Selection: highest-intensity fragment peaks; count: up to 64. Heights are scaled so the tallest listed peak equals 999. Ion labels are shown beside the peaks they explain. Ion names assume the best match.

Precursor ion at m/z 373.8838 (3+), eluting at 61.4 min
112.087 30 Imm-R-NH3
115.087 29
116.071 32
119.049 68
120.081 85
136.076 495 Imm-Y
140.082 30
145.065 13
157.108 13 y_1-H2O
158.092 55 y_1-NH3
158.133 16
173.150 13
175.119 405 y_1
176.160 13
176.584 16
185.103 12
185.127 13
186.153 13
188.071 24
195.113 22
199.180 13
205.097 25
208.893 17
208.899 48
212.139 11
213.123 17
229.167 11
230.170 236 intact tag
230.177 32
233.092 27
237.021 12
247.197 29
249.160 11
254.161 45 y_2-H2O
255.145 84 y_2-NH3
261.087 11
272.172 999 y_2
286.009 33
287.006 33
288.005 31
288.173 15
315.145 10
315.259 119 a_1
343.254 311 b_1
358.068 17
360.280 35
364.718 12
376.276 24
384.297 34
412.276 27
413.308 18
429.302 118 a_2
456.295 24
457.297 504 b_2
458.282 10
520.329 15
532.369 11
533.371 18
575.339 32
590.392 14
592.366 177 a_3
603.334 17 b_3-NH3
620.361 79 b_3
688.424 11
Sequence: [TMT6plex]-LNYLDPR (prob. 90%)
Modifications: a TMT 6/10/11-plex tag on the N-terminus
Error: +0.8 ppm
Explained intensity: 77%
Backbone bonds with an ion: 5 of 6
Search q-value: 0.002
Precursor neutral mass: 1118.630 Da

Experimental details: The sample was sourced from Homo sapiens. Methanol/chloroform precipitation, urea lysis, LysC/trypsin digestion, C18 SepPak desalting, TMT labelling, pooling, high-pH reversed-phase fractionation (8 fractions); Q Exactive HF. Experimental condition: run type: fraction series; material: cells; fraction: 4. The peptides come from proteins digested with trypsin. Tandem mass spectra were obtained on Q Exactive HF by means of HCD fragmentation.